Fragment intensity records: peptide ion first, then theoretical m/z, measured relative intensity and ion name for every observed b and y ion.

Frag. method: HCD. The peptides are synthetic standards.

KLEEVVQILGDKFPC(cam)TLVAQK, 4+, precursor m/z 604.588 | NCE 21
147.113 7 y1
223.142 2 y4^2+
242.186 3 b2
275.171 5 y2
279.684 4 y5^2+
300.174 2 b5^2+
330.208 3 y6^2+
346.208 19 y3
349.708 53 b6^2+
371.229 6 b3
413.737 162 b7^2+
445.277 33 y4
458.750 24 y8^2+
470.279 180 b8^2+
492.934 107 y13^3+
500.271 11 b4
526.821 93 b9^2+
530.629 28 y14^3+
532.284 5 y9^2+
555.332 8 b10^2+
558.361 16 y5
573.315 39 y15^3+
586.315 8 b15^3+
596.331 22 y10^2+
599.340 132 b5
606.338 5 y16^3+
653.845 66 y11^2+
657.692 3 b17^3+
659.409 19 y6
676.893 3 b12^2+
682.356 999 y12^2+
698.408 145 b6
738.898 518 y13^2+
750.427 22 b13^2+
795.440 244 y14^2+
798.953 2 b14^2+
819.439 6 y7
826.467 250 b7
859.469 40 y15^2+
878.969 3 b15^2+
916.492 39 y8
929.493 8 b16^2+
939.551 196 b8
986.035 5 b17^2+
1063.560 10 y9

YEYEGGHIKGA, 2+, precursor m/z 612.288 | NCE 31
147.076 65 y2
275.171 302 y3
293.113 951 b2
388.255 106 y4
456.177 94 b3
466.235 245 y9^2+
525.314 58 y5
639.357 307 y7
768.400 308 y8
836.321 108 b7
931.463 999 y9
1060.506 123 y10

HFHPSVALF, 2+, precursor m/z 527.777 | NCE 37
166.086 988 y1
279.170 222 y2
285.135 287 b2
303.643 999 b5^2+
353.177 267 b6^2+
388.696 331 b7^2+
422.194 523 b3
606.278 123 b5
705.347 234 b6
776.384 552 b7
889.468 74 b8

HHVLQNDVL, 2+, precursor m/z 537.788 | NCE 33
132.102 127 y1
231.170 102 y2
244.142 36 b4^2+
275.125 401 b2
308.172 303 b5^2+
346.197 15 y3
365.193 230 b6^2+
374.194 364 b3
422.707 923 b7^2+
487.278 423 b4
615.336 319 b5
701.383 8 y6
729.379 111 b6
844.406 999 b7
943.474 89 b8

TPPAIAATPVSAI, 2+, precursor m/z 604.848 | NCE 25
132.102 282 y1
199.108 83 b2
203.139 403 y2
290.171 308 y3
367.198 99 b4
389.239 15 y4
480.282 172 b5
486.292 418 y5
551.319 99 b6
587.340 110 y6
622.356 286 b7
723.404 999 b8
729.414 19 y8
820.456 24 b9
919.525 373 b10
1006.557 174 b11
1010.588 16 y11
1077.594 140 b12

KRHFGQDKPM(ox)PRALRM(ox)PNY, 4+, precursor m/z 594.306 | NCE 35
182.081 933 y1
285.169 230 b4^2+
285.203 261 b2
313.680 261 b5^2+
377.709 347 b6^2+
393.177 89 y3
422.262 258 b3
435.222 651 b7^2+
499.270 959 b8^2+
502.595 88 y12^3+
567.298 253 y9^2+
569.331 117 b4
612.337 511 b15^3+
626.352 382 b5
651.654 114 y16^3+
689.342 999 y11^2+
697.340 100 y17^3+
749.374 119 y18^3+
753.389 221 y12^2+
754.411 260 b6
810.903 302 y13^2+
839.952 119 b14^2+
869.438 418 b7